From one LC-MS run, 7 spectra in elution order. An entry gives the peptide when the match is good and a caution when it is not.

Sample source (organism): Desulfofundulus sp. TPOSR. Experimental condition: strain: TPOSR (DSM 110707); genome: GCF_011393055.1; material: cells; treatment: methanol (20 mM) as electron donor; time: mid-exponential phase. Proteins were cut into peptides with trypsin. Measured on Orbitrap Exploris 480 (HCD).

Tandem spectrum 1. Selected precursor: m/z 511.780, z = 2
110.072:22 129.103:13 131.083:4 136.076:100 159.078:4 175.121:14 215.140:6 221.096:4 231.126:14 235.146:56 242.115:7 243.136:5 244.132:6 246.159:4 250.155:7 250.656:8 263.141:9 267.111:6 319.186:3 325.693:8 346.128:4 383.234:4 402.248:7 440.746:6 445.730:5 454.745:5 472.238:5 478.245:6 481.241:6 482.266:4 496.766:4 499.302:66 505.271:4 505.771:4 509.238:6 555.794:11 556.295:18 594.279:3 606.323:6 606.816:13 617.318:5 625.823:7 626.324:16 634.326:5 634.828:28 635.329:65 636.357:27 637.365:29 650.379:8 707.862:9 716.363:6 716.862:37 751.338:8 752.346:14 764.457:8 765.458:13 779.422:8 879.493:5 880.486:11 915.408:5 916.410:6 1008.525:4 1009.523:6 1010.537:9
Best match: LEEHPAVAR selected as M+1
Reliability: fair
Fragment annotation:
- 175.121: y1
- 246.159: y2
- 650.379: y6
- 325.693: y6++
- 779.422: y7
- 243.136: b2
- 509.238: b4
- 445.730: y8-H2O++
- 215.140: a2
- 481.241: a4
- 110.072: Imm-H

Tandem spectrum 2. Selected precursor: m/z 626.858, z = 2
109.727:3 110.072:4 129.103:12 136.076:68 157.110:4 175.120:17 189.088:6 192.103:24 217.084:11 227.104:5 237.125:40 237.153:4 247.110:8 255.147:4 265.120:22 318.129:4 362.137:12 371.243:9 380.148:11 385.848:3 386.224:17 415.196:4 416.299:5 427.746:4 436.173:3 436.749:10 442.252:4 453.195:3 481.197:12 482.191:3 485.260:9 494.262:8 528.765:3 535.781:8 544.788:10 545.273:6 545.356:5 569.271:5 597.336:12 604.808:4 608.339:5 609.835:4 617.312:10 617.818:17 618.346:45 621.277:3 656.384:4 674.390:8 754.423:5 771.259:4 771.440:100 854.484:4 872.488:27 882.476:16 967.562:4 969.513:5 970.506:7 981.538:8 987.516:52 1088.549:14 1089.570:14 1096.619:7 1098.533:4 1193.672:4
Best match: REELKPEVPR
Reliability: good
Elemental formula: C54H93N17O17
Explained intensity: 18%
Backbone bonds with an ion: 7 of 9
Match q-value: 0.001
Fragment annotation:
- 175.120: y1
- 371.243: y3
- 597.336: y5
- 967.562: y8
- 1096.619: y9
- 415.196: b3
- 656.384: b5
- 882.476: b7
- 981.538: b8
- 157.110: y1-H2O
- 255.147: y2-NH3
- 854.484: a7
- 618.346: p-NH3++

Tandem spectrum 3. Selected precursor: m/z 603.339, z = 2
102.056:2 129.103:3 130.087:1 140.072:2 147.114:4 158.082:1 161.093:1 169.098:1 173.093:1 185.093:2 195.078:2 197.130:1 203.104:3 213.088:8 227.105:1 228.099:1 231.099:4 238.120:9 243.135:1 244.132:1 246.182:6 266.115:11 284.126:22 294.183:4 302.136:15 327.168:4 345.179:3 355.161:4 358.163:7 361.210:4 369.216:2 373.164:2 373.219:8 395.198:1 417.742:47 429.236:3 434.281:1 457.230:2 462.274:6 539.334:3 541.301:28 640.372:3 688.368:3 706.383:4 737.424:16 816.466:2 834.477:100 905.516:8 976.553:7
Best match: EAVAPPVPAPEK selected as M+1
Reliability: firm
Elemental formula: C55H89N13O17
Explained intensity: 62%
Backbone bonds with an ion: 6 of 11
Fragment annotation:
- 147.114: y1
- 541.301: y5
- 640.372: y6
- 737.424: y7
- 369.216: y7++
- 834.477: y8
- 417.742: y8++
- 905.516: y9
- 129.103: y1-H2O
- 130.087: y1-NH3
- 816.466: y8-H2O
- 102.056: a1
- 173.093: a2
- 169.098: int. AP
- 197.130: int. PV
- 227.105: int. PE
- 294.183: int. PPV
- 395.198: int. PAPE
- 462.274: int. PPVPA

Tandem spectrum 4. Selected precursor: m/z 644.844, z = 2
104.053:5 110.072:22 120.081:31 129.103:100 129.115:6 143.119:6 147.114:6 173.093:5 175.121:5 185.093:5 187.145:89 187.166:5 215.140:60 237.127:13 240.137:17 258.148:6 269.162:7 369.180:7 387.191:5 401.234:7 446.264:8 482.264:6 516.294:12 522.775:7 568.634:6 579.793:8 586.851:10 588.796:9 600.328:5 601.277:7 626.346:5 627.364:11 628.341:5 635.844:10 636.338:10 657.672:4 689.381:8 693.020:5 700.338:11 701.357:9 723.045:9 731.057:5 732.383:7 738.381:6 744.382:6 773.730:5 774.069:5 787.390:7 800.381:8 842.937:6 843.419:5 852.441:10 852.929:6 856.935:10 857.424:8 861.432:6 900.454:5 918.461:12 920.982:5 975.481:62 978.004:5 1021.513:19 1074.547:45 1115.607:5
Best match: TIVGGGDTAAAVEK
Reliability: firm
Elemental formula: C54H93N15O21
Explained intensity: 55%
Backbone bonds with an ion: 8 of 13
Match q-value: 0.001
Fragment annotation:
- 147.114: y1
- 446.264: y4
- 689.381: y7
- 861.432: y9
- 918.461: y10
- 975.481: y11
- 1074.547: y12
- 215.140: b2
- 701.357: b8
- 843.419: b10
- 129.103: y1-H2O
- 258.148: y2-H2O
- 787.390: y8-NH3
- 900.454: y10-H2O
- 187.145: a2
- 635.844: p-H2O++
- 636.338: p-NH3++
- 173.093: int. TA

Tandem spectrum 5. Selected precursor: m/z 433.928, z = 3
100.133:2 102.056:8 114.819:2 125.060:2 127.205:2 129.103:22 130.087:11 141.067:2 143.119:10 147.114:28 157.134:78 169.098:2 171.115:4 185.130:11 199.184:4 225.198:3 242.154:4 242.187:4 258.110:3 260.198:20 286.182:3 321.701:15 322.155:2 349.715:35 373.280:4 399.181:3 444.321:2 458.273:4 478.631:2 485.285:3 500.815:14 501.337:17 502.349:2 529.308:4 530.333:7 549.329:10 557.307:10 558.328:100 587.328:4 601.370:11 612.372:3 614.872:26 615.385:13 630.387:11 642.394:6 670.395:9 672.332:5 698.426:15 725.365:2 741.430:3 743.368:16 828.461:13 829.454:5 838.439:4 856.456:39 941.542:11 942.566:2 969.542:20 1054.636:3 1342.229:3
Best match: AIDRTLEGALLK
Reliability: firm
Elemental formula: C57H102N16O18
Explained intensity: 64%
Backbone bonds with an ion: 9 of 11
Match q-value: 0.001
Fragment annotation:
- 147.114: y1
- 260.198: y2
- 373.280: y3
- 444.321: y4
- 630.387: y6
- 500.815: y9++
- 558.328: y10++
- 614.872: y11++
- 185.130: b2
- 557.307: b5
- 670.395: b6
- 856.456: b8
- 129.103: y1-H2O
- 130.087: y1-NH3
- 242.187: y2-H2O
- 612.372: y6-H2O
- 549.329: y10-H2O++
- 838.439: b8-H2O
- 157.134: a2
- 642.394: a6
- 828.461: a8
- 242.154: int. GAL
- 258.110: int. EGA
- 102.056: Imm-E

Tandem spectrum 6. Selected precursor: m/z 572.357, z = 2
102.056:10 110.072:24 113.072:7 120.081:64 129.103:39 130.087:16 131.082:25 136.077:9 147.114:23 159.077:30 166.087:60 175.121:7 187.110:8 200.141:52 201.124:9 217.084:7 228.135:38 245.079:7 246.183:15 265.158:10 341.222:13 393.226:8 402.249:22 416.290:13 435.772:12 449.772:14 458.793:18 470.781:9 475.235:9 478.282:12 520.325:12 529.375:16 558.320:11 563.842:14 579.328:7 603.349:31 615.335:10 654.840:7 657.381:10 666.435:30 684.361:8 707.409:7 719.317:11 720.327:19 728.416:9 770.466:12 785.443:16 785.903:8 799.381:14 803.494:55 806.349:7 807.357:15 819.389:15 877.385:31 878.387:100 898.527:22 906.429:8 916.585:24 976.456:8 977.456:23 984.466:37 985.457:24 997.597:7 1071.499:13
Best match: NLIHHIGIVK
Reliability: firm
Elemental formula: C53H90N16O12
Explained intensity: 42%
Backbone bonds with an ion: 8 of 9
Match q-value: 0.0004
Fragment annotation:
- 147.114: y1
- 246.183: y2
- 416.290: y4
- 529.375: y5
- 666.435: y6
- 803.494: y7
- 402.249: y7++
- 916.585: y8
- 458.793: y8++
- 228.135: b2
- 341.222: b3
- 478.282: b4
- 615.335: b5
- 728.416: b6
- 785.443: b7
- 393.226: b7++
- 898.527: b8
- 449.772: b8++
- 997.597: b9
- 129.103: y1-H2O
- 130.087: y1-NH3
- 200.141: a2
- 563.842: p-NH3++
- 110.072: Imm-H

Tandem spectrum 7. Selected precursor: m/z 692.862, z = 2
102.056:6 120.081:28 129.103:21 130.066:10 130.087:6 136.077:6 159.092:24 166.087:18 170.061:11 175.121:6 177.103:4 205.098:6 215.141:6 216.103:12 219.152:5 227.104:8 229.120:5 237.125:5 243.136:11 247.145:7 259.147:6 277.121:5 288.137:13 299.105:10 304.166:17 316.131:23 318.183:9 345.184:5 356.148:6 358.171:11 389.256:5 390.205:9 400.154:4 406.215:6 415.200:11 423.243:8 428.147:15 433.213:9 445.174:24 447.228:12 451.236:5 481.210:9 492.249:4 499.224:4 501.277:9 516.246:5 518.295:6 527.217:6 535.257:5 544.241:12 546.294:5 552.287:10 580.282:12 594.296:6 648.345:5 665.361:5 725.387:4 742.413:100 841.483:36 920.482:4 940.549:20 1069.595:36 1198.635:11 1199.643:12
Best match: WEEVVPEIVER
Reliability: firm
Elemental formula: C63H97N15O20
Explained intensity: 51%
Backbone bonds with an ion: 7 of 10
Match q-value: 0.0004
Fragment annotation:
- 175.121: y1
- 304.166: y2
- 742.413: y6
- 841.483: y7
- 940.549: y8
- 1069.595: y9
- 1198.635: y10
- 316.131: b2
- 445.174: b3
- 544.241: b4
- 725.387: y6-NH3
- 288.137: a2
- 516.246: a4
- 215.141: int. EI-CO
- 227.104: int. PE
- 229.120: int. EV
- 243.136: int. EI
- 102.056: Imm-E
- 159.092: Imm-W
- 1199.643: y10 isotope